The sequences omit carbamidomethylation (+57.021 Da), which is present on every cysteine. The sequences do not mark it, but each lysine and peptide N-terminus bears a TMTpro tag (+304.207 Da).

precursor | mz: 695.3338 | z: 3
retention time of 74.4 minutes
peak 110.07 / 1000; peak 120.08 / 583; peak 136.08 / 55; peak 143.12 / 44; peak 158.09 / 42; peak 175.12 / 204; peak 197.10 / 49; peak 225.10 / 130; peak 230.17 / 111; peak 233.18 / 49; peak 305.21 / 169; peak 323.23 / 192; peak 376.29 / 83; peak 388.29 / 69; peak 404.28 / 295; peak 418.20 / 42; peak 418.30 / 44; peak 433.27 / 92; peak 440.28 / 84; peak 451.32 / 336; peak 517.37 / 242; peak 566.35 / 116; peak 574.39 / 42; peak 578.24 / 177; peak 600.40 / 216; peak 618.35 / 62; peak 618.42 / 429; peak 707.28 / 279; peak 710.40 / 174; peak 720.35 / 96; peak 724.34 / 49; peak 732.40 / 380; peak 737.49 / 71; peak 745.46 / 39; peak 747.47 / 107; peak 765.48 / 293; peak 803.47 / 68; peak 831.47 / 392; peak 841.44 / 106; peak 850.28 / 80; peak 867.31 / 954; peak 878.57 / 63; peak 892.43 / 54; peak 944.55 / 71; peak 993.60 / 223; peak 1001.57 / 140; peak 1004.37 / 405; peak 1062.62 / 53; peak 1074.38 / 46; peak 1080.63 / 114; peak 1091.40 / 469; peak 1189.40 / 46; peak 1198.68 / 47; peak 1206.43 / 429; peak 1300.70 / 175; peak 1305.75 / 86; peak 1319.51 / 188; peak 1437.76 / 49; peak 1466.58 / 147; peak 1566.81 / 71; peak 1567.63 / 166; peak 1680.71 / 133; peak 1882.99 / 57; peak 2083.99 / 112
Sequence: VLTFLDSHCECNER 99%
Modifications: only the fixed ones | Molecular formula: C81[13C]7H139N23[15N]2O29S2 | Error: +0.4 ppm | Share of listed intensity explained: 71% | Backbone bonds with an ion: 12 of 13 | Protein match: Polypeptide N-acetylgalactosaminyltransferase (Galnt2, D3ZFD2) | Organism: Rattus norvegicus | Neutral mass: 2082.980 Da
Peak annotations: y1 = 175.12 | y3 = 418.20 | y4 = 578.24 | y5 = 707.28 | y6 = 867.31 | y7 = 1004.37 | y8 = 1091.40 | y9 = 1206.43 | y10 = 1319.51 | y11 = 1466.58 | y12 = 1567.63 | y13 = 1680.71 | b1 = 404.28 | b2 = 517.37 | b3 = 618.42 | b4 = 765.48 | b5 = 878.57 | b6 = 993.60 | b7 = 1080.63 | y1-NH3 = 158.09 | y6-NH3 = 850.28 | y8-NH3 = 1074.38 | y9-NH3 = 1189.40 | b3-H2O = 600.40 | b4-H2O = 747.47 | b7-H2O = 1062.62 | a1 = 376.29 | a4 = 737.49 | precursor = 2083.99 | int(SH-CO) = 197.10 | int(SH) = 225.10 | H immonium = 110.07 | F immonium = 120.08 | tag ion = 305.21

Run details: Taxonomy: Rattus norvegicus. Experimental condition: material: hippocampus; time: young adult (8 weeks old at start); tmt mix: ethanol gavage and water gavage rats; fraction: 6. Digestion was done with trypsin. Acquisition instrument: Q Exactive HF.